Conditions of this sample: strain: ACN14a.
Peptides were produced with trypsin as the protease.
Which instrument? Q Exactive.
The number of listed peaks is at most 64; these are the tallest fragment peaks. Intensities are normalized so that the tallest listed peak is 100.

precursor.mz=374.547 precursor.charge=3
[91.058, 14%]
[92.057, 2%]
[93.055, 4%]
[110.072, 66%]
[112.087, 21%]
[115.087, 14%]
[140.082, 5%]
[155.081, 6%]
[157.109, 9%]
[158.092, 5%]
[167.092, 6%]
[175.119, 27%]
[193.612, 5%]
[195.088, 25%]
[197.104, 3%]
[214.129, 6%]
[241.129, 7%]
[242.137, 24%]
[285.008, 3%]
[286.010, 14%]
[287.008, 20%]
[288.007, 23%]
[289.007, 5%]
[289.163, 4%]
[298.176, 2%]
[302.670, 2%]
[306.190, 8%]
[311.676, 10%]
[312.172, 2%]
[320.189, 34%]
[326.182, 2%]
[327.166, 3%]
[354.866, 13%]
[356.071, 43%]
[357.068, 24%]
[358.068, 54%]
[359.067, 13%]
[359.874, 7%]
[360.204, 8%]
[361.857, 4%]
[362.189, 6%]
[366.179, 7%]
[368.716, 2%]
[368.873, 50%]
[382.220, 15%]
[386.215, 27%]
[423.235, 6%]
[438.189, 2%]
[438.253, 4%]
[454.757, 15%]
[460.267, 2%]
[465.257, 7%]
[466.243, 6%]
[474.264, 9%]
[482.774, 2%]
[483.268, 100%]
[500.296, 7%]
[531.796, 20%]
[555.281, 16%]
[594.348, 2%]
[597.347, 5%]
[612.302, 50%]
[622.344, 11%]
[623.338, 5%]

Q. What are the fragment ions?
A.
ion	m/z
y1+	175.12
y3+	289.16
y4+	386.22
y4++	193.61
y9++	454.76
b2+	214.13
b4+	382.22
b5+	483.27
b5++	242.14
b6++	320.19
b7++	368.72
b10++	474.26
y1-H2O+	157.11
y1-NH3+	158.09
b2-NH3+	197.10
b5-H2O+	465.26
b5-NH3+	466.24
b6-NH3+	622.34
b6-NH3++	311.68
b7-NH3++	360.20
prec-NH3+++	368.87
int(GPAT)	327.17
immonium R-NH3	112.09

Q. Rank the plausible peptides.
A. RGPATRPPGGR [99%]

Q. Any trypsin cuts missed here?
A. 1 missed, following R1.